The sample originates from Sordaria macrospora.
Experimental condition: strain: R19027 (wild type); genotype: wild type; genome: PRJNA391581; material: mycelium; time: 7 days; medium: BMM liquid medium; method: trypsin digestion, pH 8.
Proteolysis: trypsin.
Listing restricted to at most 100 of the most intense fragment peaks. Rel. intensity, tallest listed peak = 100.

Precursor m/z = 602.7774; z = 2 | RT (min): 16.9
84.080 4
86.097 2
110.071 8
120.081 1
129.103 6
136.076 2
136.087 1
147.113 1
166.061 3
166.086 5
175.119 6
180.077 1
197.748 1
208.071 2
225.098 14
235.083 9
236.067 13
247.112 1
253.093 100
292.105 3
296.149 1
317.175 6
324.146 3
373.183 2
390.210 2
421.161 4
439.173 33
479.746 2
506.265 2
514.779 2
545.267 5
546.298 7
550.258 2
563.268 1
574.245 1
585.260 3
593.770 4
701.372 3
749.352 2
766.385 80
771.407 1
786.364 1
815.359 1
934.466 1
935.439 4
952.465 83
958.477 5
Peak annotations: {"175.119": "y1", "390.210": "y3", "546.298": "y5", "766.385": "y7", "952.465": "y8", "545.267": "y9 2+", "253.093": "b2", "439.173": "b3", "373.183": "y3-NH3", "749.352": "y7-NH3", "935.439": "y8-NH3", "235.083": "b2-H2O", "421.161": "b3-H2O", "225.098": "a2", "593.770": "p-H2O 2+", "296.149": "HW-CO internal", "324.146": "HW internal", "110.071": "imm(H)", "136.076": "imm(Y)"}
First choice: DHWYGGVQSR - 0.99
Molecular formula: C53H73N17O16; Precursor error: -1.6 ppm; Intensity explained: 83%; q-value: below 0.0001; Measured neutral mass: 1203.540 Da; Order taken from the database: Y4-G5, G6-V7, Q8-S9